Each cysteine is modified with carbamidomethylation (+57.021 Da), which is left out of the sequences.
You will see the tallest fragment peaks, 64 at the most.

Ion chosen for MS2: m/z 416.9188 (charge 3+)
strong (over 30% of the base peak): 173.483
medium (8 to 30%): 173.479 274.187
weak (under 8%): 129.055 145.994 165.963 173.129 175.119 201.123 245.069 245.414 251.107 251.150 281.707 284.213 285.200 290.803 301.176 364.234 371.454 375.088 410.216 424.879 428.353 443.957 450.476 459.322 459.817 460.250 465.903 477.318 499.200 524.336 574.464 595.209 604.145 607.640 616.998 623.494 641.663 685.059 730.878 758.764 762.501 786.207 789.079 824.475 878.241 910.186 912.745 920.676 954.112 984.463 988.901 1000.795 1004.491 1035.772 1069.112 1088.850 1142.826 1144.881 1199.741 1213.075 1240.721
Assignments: 175.12 y1 +R, 274.19 y2 +V, 460.25 y4 +AD, 364.23 b3 +LLH, 477.32 b4 +L
Sequences that fit: {"LLHLLQAADVR": "very likely, 90%"}
Mods: none; Elemental formula: C56H97N17O15; Intensity explained: 11%; Backbone bonds with an ion: 5 of 10; Observed mass: 1247.735 Da; Order taken from the database: L1-H3, L5-A7, A8-D9

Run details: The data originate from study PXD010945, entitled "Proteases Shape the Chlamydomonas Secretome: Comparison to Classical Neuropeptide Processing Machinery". Sample from Chlamydomonas reinhardtii. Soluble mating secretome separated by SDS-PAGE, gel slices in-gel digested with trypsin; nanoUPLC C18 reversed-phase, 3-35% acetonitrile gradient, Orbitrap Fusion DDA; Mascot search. Conditions of this sample: material: soluble secretome of mating gametes; extract: SDS-PAGE gel slice, tryptic digest. Protease: trypsin. The instrument was Orbitrap Fusion, and the fragmentation method was HCD.